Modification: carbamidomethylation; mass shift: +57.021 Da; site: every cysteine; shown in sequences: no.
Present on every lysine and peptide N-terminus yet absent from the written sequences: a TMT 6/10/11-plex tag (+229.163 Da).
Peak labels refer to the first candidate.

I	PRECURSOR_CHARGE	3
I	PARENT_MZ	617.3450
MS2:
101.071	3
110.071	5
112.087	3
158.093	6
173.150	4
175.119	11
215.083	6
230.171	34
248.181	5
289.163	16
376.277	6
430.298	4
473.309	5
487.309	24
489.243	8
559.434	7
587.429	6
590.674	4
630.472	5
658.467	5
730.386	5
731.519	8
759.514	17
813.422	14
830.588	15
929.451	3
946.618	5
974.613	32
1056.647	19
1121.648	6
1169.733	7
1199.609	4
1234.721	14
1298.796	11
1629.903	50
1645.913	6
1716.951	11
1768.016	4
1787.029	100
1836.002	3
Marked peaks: [(230.17, "tag ion"), (487.31, "b5++"), (1056.65, "b6-CH4SO+"), (759.51, "b3+"), (289.16, "y3+"), (813.42, "y8-CH4SO+"), (175.12, "y1+"), (731.52, "a3+"), (489.24, "y5+"), (559.43, "a1+"), (1169.73, "b7-CH4SO+"), (587.43, "b1+"), (158.09, "y1-NH3+"), (658.47, "b2+"), (730.39, "y7+"), (630.47, "a2+"), (1199.61, "y12-CH4SO+"), (101.07, "imm. Q"), (112.09, "imm. R-NH3")]
Potential peptides:
#1 KATVDM(ox)LQAEGGR (confidence 99%)
Error: -0.1 ppm
Matched intensity: 40%
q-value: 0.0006
Organism: Homo sapiens
Residues whose order the peaks leave open: V4-D5, L7-Q8, A9-E10

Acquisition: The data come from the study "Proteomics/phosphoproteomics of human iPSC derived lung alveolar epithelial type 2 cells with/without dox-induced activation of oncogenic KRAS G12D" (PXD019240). Species of origin: Homo sapiens. Sample details: strain: iPSC line with NKX2-1 GFP and SFTPC tdTomato reporters; material: iPSC-derived alveolar epithelial type 2 cells; genotype: doxycycline-inducible KRAS G12D in AAVS1; extract: whole proteome; tmt mix: doxycycline vs vehicle. Digested with trypsin. The measurements were made on Q Exactive HF-X. Charge deconvolution was applied to those fragments whose charge was readable.